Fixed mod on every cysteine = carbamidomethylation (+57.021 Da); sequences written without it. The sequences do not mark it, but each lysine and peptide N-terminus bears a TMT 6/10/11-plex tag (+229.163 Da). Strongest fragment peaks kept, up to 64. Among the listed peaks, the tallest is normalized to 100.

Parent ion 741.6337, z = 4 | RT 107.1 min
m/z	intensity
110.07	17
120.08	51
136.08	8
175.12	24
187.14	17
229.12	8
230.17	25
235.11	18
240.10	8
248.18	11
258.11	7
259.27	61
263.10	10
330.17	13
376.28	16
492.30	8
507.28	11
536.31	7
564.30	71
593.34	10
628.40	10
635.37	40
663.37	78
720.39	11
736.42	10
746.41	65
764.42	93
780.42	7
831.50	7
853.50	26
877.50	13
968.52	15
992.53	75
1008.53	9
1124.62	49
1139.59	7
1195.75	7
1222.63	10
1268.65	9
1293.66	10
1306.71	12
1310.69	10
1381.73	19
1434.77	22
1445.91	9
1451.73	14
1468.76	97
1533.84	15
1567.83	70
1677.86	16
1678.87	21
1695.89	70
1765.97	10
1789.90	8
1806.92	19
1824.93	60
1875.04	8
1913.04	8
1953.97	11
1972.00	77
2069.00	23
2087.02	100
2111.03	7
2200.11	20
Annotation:
y1 175.12
y4 492.30
y5 593.34
y7 853.50
y8 968.52
y9 1124.62
y11 1310.69
y12 1381.73
y13 1468.76
y14 1567.83
y15 1695.89
y16 1824.93
y17 1972.00
y18 2087.02
y19 2200.11
b3 507.28
b4 564.30
b5 663.37
b6 764.42
b7 877.50
b8 992.53
b9 1139.59
b10 1268.65
b18 2111.03
y10-NH3 1222.63
y11-NH3 1293.66
y13-NH3 1451.73
y15-H2O 1677.86
y15-NH3 1678.87
y16-H2O 1806.92
y17-H2O 1953.97
y18-H2O 2069.00
b6-H2O 746.41
a4 536.31
a5 635.37
a6 736.42
ID internal 229.12
DF-CO internal 235.11
EQ-H2O internal 240.10
EQ internal 258.11
DF internal 263.10
TID internal 330.17
immonium F 120.08
immonium Y 136.08
intact tag 230.17
Candidates:
1) GYGGVTIDFEQVSAADRDLFTGFLR	confident, 99%
Mods: only the fixed ones
Calculated mass: 2962.5028 Da
Precursor mass error: +1.0 ppm
Source protein: Putative sporulation-specific glycosylase YdhD (ydhD, O05495)
Protein's organism: Bacillus subtilis
Neutral mass: 2962.506 Da

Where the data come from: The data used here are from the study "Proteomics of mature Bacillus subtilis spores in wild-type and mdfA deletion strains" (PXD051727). The biological source of the sample is Bacillus subtilis PY79. Experimental condition: strain: PY79; material: mature spores; extract: high pH reversed-phase peptide fraction; fraction: 5. Peptides were generated by digestion with trypsin. Mass spectrometer used: Orbitrap Fusion.